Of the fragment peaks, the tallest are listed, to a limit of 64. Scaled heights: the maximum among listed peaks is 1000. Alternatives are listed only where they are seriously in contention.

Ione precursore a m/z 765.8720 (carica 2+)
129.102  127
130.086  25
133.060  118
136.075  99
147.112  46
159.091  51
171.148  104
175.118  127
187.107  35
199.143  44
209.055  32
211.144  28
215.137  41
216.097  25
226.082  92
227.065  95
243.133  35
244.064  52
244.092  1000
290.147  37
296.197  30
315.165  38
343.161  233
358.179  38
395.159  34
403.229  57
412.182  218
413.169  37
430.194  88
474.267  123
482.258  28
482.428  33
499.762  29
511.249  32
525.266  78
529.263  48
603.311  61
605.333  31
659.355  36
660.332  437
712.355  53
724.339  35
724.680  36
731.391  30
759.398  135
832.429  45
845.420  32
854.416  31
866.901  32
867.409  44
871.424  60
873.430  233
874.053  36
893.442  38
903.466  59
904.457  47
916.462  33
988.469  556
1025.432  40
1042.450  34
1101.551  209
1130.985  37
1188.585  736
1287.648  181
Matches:
#1 DQVSIDNVGEALDR, 99%
Modified residues: none
Formula: C62H103N19O26
Precursor mass error: -1.8 ppm
Matched intensity: 70%
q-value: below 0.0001
Measured neutral mass: 1529.729 Da
Assigned peaks: y1+ at 175.118, int. VS at 187.107, a2+ at 216.097, b2-H2O+ at 226.082, b2-NH3+ at 227.065, b2+ at 244.092, y2+ at 290.147, a3+ at 315.165, b3+ at 343.161, y3+ at 403.229, b4-H2O+ at 412.182, b4-NH3+ at 413.169, b4+ at 430.194, y4+ at 474.267, b5-H2O+ at 525.266, y5+ at 603.311, y6+ at 660.332, y7+ at 759.398, b8+ at 871.424, y9+ at 988.469, y10+ at 1101.551, y11+ at 1188.585, y12+ at 1287.648

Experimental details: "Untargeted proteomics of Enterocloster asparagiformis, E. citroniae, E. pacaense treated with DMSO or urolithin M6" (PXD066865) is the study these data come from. Digestion of the proteins employed trypsin. The experiment used Orbitrap Fusion as its mass spectrometer.